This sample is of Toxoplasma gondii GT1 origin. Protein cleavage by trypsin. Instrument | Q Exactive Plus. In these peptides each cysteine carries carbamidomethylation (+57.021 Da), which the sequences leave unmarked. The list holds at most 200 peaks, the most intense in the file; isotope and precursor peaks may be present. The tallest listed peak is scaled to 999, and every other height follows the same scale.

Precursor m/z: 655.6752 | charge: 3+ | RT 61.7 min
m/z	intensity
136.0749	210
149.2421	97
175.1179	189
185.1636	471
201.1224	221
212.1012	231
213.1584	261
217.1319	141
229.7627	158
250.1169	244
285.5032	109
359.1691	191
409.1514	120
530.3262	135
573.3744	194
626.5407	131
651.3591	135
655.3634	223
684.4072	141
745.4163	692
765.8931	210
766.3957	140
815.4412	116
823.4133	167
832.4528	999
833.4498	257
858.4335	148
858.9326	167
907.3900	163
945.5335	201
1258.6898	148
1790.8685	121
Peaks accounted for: [(136.0749, "imm Y"), (175.1179, "y1+"), (185.1636, "VL-CO internal"), (201.1224, "LS internal"), (213.1584, "VL internal"), (250.1169, "a2+"), (409.1514, "b3+"), (573.3744, "y5+"), (745.4163, "y7+"), (832.4528, "y8+"), (833.4498, "y8+ isotope"), (907.3900, "b8+"), (945.5335, "y9+"), (1258.6898, "y12+"), (1790.8685, "b17+")]
Interpretation: NYMAQVAEILSGDSVVLR, probability 0.90
Elemental formula: C85H141N23O28S | Cleavages seen: 8 of 17 | Protein match: Nuclease and tudor domain-containing protein (TGGT1_238050, S7URW3) | Order taken from the database: N1-M3, A4-V6, A7-E8, G12-D13, S14-L17